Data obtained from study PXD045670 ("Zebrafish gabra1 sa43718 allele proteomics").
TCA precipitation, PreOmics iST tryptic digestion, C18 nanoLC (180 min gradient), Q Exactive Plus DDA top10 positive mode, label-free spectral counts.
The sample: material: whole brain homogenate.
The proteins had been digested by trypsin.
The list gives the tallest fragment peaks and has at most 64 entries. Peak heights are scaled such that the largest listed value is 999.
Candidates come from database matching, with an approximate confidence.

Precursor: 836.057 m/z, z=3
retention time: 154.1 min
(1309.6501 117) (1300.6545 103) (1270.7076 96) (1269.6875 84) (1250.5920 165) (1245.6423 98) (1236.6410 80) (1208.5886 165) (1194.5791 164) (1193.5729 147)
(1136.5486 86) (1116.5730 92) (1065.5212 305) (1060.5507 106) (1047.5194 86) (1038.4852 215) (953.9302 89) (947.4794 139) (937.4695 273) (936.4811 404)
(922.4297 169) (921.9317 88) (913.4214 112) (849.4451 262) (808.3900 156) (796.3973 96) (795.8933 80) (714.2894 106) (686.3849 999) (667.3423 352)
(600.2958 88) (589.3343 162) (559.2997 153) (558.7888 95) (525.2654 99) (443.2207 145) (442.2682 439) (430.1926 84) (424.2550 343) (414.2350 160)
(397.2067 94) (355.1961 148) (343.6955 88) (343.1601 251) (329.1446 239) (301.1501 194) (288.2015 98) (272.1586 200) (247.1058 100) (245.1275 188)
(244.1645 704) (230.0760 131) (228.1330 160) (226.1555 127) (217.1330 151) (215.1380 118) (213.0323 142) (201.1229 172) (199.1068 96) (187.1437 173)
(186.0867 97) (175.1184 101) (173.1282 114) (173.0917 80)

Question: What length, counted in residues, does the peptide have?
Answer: The peptide is 25 residues long.

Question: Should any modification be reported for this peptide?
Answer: Yes. Reportable: oxidation on M10.

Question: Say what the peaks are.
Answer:
mz,ion
173.1282,int VT-CO
186.0867,int GGA
199.1068,int PT
201.1229,int VT
217.1330,int PF-CO
226.1555,y2-H2O
228.1330,b3
230.0760,int GGD
244.1645,y2
245.1275,int PF
329.1446,int GGDV
343.1601,b4
343.6955,y6^2+
355.1961,int VTGP
424.2550,y4-H2O
442.2682,y4
525.2654,b6-H2O
589.3343,y5
600.2958,b7
686.3849,y6
849.4451,y7
921.9317,y18-CH4SO^2+
922.4297,y18-CH4SO^2+ isotope
936.4811,y8
953.9302,y18^2+
1047.5194,y9-H2O
1065.5212,y9
1136.5486,y10
1193.5729,y11
1194.5791,y11 isotope
1250.5920,y12

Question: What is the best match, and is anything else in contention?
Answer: IGGDVTGPPM(ox)SNNGGAESYPFPTPK
Confidence in the match: high

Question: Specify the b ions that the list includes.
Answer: b3, b4 and b7.